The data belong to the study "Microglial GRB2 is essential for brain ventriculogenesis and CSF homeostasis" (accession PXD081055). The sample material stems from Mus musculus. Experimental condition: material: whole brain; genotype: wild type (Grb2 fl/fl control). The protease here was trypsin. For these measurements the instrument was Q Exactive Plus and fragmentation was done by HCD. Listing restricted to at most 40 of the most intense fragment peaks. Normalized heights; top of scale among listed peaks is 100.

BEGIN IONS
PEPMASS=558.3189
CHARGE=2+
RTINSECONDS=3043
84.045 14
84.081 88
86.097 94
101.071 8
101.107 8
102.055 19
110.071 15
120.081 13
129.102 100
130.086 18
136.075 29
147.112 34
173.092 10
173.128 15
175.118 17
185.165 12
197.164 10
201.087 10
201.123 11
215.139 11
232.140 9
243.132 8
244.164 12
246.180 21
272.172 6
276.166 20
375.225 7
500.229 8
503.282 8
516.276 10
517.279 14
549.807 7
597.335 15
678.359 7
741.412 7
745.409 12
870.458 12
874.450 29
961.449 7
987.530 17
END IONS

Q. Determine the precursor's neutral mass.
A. Taking the proton mass 1.00728 off the m/z and then multiplying by 2 gives 1114.623 Da.

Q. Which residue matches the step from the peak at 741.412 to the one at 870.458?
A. A difference of 129.046 is observed; it matches glutamate (E), residue mass 129.043.

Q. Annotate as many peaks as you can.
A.
| m/z | ion |
|---|---|
| 147.112 | y1 +K |
| 246.180 | y2 +V |
| 375.225 | y3 +E |
| 745.409 | y7 |
| 874.450 | y8 +E |
| 987.530 | y9 +L |
| 741.412 | b7 |
| 870.458 | b8 +E |
| 129.102 | y1-H2O |
| 130.086 | y1-NH3 |
| 101.107 | a1 |
| 549.807 | p-NH3++ |
| 84.045 | Imm-E-H2O |
| 84.081 | Imm-K-NH3 |
| 86.097 | Imm-L/I |
| 102.055 | Imm-E |

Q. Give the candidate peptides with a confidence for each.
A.
#1 KLEADALEVK (99%)

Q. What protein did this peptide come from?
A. Early endosome antigen 1 (Eea1, Q8BL66), residues 734 to 743.